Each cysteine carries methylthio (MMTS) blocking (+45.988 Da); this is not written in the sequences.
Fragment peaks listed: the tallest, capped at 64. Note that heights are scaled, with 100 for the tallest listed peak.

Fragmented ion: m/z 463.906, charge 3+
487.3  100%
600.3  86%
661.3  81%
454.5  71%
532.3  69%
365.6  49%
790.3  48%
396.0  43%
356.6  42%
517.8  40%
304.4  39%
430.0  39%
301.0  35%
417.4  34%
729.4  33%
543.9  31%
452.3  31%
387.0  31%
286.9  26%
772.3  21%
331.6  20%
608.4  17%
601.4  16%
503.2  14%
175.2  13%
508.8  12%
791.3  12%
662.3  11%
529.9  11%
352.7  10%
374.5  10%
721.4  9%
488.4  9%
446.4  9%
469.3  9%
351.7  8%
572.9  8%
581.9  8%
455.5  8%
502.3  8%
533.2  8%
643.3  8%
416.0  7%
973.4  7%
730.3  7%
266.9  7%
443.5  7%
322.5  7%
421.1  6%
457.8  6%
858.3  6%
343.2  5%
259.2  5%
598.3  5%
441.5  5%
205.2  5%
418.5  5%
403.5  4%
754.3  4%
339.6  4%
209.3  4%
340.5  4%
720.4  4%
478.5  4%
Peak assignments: y1 +R = 175.2, y2 +E = 304.4, y3 +L = 417.4, y3^2+ = 209.3, y4 +D = 532.3, y4^2+ = 266.9, y5 +E = 661.3, y5^2+ = 331.6, y6 +E = 790.3, y6^2+ = 396.0, y7^2+ +I = 452.3, y8^2+ +M = 517.8, y9^2+ +Q = 581.9, b5 = 600.3, b5^2+ = 301.0, b6 +E = 729.4, b6^2+ = 365.6, b7 +E = 858.3, b7^2+ = 430.0, b8 +D = 973.4, b9^2+ +L = 543.9, b10^2+ +E = 608.4, y6-H2O = 772.3, y8-H2O^2+ = 508.8, y9-H2O^2+ = 572.9, b4-H2O = 469.3, b4 or b8^2+ = 487.3, y3 isotope = 418.5, y4 isotope = 533.2, b5 isotope = 601.4, y5 isotope = 662.3, b6 isotope = 730.3, y6 isotope = 791.3
Shortlist:
1) KVQMIEEDLER [99%]
Mods: none | Intensity explained: 73% | Residues the ladder does not order: K1-V2

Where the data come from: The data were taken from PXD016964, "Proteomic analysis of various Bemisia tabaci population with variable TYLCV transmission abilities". The biological material was derived from Bemisia tabaci. Proteolysis: trypsin. Instrument: LTQ Orbitrap Velos. Expect fragment mass errors of up to 0.5 m/z.